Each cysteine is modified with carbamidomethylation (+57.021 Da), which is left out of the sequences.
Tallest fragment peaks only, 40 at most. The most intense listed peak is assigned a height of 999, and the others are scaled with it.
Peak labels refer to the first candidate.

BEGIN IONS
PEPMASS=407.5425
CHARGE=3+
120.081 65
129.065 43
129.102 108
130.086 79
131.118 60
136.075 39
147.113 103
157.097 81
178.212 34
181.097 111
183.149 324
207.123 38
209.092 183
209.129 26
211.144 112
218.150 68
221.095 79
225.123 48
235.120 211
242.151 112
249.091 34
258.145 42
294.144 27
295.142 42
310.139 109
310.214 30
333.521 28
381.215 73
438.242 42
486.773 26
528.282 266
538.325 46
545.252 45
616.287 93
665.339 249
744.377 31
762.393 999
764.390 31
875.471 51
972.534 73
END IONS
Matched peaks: 120.081 imm. F, 129.102 y1-H2O, 130.086 y1-NH3, 136.075 imm. Y, 147.113 y1, 183.149 int(PL-CO), 207.123 int(PH-CO), 211.144 int(PL), 218.150 y2, 221.095 a2, 235.120 int(PH), 249.091 b2, 381.215 y3, 438.242 y7 2+, 486.773 y8 2+, 528.282 y4, 545.252 int(PHFY), 616.287 int(PHFYA), 665.339 y5, 762.393 y6, 875.471 y7, 972.534 y8
Proposed peptide: M[Oxidation]TPLPHFYAK, probability 99%
Monoisotopic mass: 1219.6060 Da; Error: -0.2 ppm; Bond coverage: 8 of 9; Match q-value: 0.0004; Taxon: Trichoplusia ni; Measured neutral mass: 1219.606 Da; Cleavage: one end was not made by the enzyme; Stretches of unproven order: M1-T2

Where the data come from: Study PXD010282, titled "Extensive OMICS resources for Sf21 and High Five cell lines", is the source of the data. The study's record names Spodoptera frugiperda and Trichoplusia ni. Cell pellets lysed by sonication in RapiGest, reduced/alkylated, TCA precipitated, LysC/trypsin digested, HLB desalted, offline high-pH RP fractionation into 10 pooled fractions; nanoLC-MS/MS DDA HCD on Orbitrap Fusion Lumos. Sample conditions: strain: High Five; material: cells; extract: tryptic peptides, high pH reversed-phase prefractionated; method: MaxQuant Andromeda peak list, HCD FTMS. Digested with trypsin. Note that fragments of known charge are reported as if singly charged.